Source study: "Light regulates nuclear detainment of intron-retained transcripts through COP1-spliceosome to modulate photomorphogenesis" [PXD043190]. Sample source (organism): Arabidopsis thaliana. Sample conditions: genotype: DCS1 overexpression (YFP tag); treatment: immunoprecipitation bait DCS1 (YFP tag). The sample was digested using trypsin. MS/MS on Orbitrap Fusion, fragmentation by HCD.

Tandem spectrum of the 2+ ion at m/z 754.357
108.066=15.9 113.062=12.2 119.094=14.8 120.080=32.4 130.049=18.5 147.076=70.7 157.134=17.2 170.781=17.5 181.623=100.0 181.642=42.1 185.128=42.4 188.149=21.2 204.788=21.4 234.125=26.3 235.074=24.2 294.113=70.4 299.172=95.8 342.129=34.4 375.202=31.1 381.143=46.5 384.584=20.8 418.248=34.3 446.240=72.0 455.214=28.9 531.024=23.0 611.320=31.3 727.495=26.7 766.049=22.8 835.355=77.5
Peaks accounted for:
147.076  y1 +Q
294.113  y2 +M(ox)
381.143  y3 +S
835.355  y7
185.128  b2 +AL
299.172  b3 +N
446.240  b4 +F
130.049  y1-NH3
157.134  a2
418.248  a4
235.074  SM(ox) internal
342.129  PDE internal
375.202  LNF internal
455.214  PDEL internal
120.080  immonium F
Putative IDs:
- ALNFINPDELSM(ox)Q: 0.99
Modifications: oxidation on M12 | Chemical formula: C65H102N16O23S | Monoisotopic mass: 1506.7024 Da | Matched intensity: 64% | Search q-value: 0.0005 | Observed mass: 1506.699 Da | Specificity: one end was not made by the enzyme | Order not fixed by the main ion series: A1-L2, I5-N6, P7-L10